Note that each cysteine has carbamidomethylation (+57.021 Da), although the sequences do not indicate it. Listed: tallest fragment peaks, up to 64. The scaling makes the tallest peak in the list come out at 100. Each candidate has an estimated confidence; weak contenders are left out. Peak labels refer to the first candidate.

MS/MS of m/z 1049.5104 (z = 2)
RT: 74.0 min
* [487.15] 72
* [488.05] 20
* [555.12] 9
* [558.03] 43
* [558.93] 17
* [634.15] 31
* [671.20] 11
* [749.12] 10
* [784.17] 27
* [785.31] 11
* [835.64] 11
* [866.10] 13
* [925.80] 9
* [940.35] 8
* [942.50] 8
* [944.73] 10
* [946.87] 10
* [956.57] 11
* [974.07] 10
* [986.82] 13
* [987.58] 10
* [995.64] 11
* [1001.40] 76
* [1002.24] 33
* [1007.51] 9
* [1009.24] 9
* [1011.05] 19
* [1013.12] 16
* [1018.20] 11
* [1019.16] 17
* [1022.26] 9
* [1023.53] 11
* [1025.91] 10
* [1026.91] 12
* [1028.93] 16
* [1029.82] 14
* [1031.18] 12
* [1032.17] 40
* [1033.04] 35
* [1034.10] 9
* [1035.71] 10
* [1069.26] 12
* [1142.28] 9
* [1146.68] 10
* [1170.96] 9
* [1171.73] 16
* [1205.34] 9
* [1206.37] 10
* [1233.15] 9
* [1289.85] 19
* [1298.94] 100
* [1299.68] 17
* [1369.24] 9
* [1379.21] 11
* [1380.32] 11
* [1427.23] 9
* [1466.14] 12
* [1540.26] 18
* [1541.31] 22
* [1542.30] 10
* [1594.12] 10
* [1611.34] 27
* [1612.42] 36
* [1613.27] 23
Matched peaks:
487.15 y4
488.05 y4 13C
558.03 y5
558.93 y5 13C
671.20 y6
784.17 y7
785.31 y7 13C
866.10 b8
940.35 y9
1011.05 b9-H2O
1069.26 y10
1427.23 b13
1611.34 b15
First choice: FEDAANAFYEGVLLAPENK (90%)
Calculated mass: 2097.0055 Da; Cleavages seen: 7 of 18; Precursor neutral mass: 2097.006 Da

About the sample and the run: Protein digestion was performed with trypsin. The spectra were recorded with CID fragmentation. Fragments were measured at unit resolution, so match them within 0.5 m/z.